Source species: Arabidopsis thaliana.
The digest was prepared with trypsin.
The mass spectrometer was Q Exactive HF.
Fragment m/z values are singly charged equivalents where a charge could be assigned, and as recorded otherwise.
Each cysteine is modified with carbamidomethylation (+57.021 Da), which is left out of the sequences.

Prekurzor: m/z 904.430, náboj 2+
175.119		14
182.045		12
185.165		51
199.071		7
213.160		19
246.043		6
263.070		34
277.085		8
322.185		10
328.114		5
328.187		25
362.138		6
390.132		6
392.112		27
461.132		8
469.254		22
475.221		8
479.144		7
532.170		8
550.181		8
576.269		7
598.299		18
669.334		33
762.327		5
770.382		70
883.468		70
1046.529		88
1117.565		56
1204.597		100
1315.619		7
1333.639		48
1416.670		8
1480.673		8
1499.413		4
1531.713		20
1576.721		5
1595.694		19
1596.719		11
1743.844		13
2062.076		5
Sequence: LVDM[Oxidation]ESAYLTAEFFR - 0.99
PTMs: oxidation on M4
Molecular formula: C82H122N18O26S
Calculated mass: 1806.8498 Da
Bonds covered: 13 of 14
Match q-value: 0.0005
Peak labels: y1 at 175.119, a2 at 185.165, b2 at 213.160, int(DM[Oxidation]) at 263.070, int(M[Oxidation]E) at 277.085, y2 at 322.185, b3 at 328.187, int(VDM[Oxidation]) at 362.138, int(DM[Oxidation]E) at 392.112, y3 at 469.254, b4 at 475.221, int(DM[Oxidation]ES) at 479.144, y4 at 598.299, y5 at 669.334, b7 at 762.327, y6 at 770.382, y7 at 883.468, y8 at 1046.529, y9 at 1117.565, y10 at 1204.597, y11-H2O at 1315.619, y11 at 1333.639, y12-CH4SO at 1416.670, y12 at 1480.673, y13-CH4SO at 1531.713, y13 at 1595.694